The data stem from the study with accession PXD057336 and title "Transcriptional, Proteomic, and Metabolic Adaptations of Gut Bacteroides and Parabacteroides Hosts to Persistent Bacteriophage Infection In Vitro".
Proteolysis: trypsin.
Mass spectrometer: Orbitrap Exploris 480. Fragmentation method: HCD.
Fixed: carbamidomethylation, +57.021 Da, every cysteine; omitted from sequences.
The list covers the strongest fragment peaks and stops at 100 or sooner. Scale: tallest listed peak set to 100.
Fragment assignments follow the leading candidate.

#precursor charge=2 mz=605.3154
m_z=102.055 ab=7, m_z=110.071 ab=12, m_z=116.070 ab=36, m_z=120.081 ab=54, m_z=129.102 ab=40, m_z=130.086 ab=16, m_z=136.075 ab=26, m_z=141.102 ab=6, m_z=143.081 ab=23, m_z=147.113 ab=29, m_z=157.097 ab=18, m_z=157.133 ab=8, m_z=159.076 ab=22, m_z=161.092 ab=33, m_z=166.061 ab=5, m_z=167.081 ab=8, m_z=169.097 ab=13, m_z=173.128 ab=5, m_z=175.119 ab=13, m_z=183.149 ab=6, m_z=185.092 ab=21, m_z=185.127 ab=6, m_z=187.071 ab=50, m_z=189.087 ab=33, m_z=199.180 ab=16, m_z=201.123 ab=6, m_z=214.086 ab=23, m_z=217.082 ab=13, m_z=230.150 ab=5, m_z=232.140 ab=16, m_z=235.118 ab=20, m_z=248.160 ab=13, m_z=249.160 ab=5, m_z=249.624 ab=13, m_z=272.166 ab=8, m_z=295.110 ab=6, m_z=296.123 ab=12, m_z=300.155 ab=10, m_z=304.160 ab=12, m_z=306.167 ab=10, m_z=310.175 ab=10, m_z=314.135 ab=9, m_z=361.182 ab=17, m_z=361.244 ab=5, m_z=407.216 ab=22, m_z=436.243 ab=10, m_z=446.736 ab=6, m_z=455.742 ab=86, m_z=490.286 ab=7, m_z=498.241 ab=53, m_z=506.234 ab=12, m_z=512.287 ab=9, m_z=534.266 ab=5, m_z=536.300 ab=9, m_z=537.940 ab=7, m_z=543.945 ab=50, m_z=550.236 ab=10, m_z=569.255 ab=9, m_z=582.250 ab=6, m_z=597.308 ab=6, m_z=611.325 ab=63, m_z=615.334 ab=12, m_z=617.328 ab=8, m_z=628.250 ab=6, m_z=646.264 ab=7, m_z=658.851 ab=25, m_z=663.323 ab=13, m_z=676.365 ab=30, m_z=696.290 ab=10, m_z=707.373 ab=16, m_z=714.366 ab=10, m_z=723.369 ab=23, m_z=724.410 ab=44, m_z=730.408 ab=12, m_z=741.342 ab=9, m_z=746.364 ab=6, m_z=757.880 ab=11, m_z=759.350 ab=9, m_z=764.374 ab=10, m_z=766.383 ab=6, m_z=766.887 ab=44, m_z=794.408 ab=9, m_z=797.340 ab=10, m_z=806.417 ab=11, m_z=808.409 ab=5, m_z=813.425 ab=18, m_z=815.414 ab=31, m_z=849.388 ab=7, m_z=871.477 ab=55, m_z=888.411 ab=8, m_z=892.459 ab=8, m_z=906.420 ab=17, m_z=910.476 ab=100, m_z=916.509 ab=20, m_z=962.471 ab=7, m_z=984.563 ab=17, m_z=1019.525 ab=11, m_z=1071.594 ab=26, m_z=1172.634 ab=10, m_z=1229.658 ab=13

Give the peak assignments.
147.113 y1 +K; 248.160 y2 +T; 361.244 y3 +L; 490.286 y4 +E; 676.365 y5 +W; 813.425 y6 +H; 407.216 y6(2+); 910.476 y7 +P; 455.742 y7(2+); 512.287 y8(2+) +L; 187.071 b2 +DA; 300.155 b3 +L; 534.266 b5 +PH; 849.388 b7 +WE; 962.471 b8 +L; 129.102 y1-H2O; 130.086 y1-NH3; 230.150 y2-H2O; 892.459 y7-H2O; 446.736 y7-H2O(2+); 159.076 a2; 550.236 internal PHWE; 663.323 internal PHWEL; 764.374 internal PHWELT; 102.055 imm E; 110.071 imm H

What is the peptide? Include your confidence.
DALPHWELTK (very strong)

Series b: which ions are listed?
b2, b3, b5, b7 and b8.

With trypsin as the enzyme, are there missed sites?
No, none.